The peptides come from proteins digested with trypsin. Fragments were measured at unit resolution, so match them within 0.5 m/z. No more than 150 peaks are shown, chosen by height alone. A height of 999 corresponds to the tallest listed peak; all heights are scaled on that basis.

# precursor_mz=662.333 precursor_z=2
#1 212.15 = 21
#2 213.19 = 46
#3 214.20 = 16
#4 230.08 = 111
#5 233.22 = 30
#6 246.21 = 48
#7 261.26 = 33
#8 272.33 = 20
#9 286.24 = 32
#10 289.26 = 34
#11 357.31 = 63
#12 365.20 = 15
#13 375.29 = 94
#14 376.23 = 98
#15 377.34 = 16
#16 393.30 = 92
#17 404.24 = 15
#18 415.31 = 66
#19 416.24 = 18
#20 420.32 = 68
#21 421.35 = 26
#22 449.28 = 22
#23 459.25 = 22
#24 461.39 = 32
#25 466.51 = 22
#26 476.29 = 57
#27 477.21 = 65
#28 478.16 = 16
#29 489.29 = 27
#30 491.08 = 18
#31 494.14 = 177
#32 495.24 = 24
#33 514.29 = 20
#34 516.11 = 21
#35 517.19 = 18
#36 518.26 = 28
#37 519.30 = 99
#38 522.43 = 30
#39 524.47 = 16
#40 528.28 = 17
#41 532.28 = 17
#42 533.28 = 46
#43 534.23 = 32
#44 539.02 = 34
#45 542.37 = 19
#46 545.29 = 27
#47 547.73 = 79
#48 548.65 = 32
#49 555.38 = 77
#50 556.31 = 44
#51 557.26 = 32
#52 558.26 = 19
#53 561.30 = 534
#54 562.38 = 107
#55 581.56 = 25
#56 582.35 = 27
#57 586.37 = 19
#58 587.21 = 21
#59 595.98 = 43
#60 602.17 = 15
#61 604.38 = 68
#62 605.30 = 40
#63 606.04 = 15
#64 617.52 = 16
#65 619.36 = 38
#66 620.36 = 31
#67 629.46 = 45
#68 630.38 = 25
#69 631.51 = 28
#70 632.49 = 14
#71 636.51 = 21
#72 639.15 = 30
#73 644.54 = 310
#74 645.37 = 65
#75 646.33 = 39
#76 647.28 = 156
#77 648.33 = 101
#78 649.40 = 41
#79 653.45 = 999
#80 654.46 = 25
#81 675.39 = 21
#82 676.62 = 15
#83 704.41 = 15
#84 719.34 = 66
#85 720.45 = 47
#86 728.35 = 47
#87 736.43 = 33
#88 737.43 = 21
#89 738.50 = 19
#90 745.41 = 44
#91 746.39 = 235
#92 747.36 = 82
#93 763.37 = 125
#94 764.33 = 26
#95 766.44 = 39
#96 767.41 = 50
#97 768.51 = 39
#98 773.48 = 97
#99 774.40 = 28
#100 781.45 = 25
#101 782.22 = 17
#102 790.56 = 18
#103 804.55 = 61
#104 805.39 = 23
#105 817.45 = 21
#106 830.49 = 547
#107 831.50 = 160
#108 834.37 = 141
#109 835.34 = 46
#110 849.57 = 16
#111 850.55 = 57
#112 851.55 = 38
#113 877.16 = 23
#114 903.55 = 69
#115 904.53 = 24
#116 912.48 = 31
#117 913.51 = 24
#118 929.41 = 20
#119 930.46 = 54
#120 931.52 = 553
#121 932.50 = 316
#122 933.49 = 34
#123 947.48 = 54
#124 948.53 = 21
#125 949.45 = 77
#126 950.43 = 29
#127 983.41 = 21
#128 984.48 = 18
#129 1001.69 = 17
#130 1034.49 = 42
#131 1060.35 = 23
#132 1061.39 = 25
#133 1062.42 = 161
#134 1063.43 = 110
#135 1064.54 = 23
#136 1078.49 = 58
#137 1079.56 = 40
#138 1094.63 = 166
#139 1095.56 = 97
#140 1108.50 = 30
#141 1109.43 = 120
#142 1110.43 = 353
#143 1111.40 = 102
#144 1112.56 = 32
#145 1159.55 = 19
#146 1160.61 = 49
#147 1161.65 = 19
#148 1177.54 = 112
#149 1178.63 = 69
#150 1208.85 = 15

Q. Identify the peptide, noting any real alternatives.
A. DNYTGLVWEVK (secure, 99%)

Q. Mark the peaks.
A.
m/z 212.15: b2-18
m/z 230.08: b2
m/z 246.21: y2
m/z 375.29: y3
m/z 376.23: b3-17
m/z 377.34: b3-17 M+1
m/z 393.30: b3
m/z 477.21: b4-17
m/z 478.16: b4-17 M+1
m/z 494.14: b4
m/z 495.24: b4 M+1
m/z 533.28: b5-18
m/z 561.30: y4
m/z 562.38: y4 M+1
m/z 647.28: b6-17
m/z 653.45: prec-18^2
m/z 745.41: b7-18
m/z 746.39: b7-17
m/z 747.36: b7-17 M+1
m/z 763.37: b7
m/z 764.33: b7 M+1
m/z 773.48: y6
m/z 774.40: y6 M+1
m/z 830.49: y7
m/z 831.50: y7 M+1
m/z 931.52: y8
m/z 932.50: y8 M+1
m/z 949.45: b8
m/z 950.43: b8 M+1
m/z 1078.49: b9
m/z 1079.56: b9 M+1
m/z 1094.63: y9
m/z 1095.56: y9 M+1
m/z 1160.61: b10-17
m/z 1161.65: b10-17 M+1
m/z 1177.54: b10
m/z 1178.63: b10 M+1

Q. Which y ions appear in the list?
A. y2, y3, y4, y6, y7, y8 and y9.